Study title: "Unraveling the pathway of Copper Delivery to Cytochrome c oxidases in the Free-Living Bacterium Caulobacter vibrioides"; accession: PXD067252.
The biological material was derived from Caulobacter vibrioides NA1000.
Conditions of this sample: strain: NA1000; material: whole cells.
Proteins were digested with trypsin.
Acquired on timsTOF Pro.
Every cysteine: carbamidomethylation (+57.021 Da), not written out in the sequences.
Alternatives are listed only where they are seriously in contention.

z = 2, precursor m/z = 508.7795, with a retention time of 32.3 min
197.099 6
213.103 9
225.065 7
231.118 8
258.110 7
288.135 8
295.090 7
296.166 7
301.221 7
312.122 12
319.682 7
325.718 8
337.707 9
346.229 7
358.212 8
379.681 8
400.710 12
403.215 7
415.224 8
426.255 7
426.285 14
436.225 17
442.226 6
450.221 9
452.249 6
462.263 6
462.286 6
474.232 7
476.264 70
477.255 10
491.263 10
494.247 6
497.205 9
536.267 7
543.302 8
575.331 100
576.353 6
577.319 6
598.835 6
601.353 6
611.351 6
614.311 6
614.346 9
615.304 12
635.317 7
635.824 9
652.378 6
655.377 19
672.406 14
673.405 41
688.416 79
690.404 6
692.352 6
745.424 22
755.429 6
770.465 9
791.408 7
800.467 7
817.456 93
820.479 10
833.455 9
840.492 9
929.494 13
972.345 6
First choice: AQELVGRPF
Match confidence: 98%
Modifications: none
Formula: C46H73N13O13
Calculated mass: 1015.5451 Da
Precursor error: -0.6 ppm
Share of listed intensity explained: 44%
Bonds covered: 4 of 8
Protein's organism: Caulobacter vibrioides
Neutral mass: 1015.544 Da
Specificity: one end was not made by the enzyme
Order not fixed by the main ion series: A1-Q2, G6-F9
Peak assignments:
- 258.11: int. QE
- 312.12: b3-NH3
- 426.29: int. LVGR
- 442.23: b4
- 476.26: y4
- 575.33: y5
- 688.42: y6
- 817.46: y7
- 833.46: b8-H2O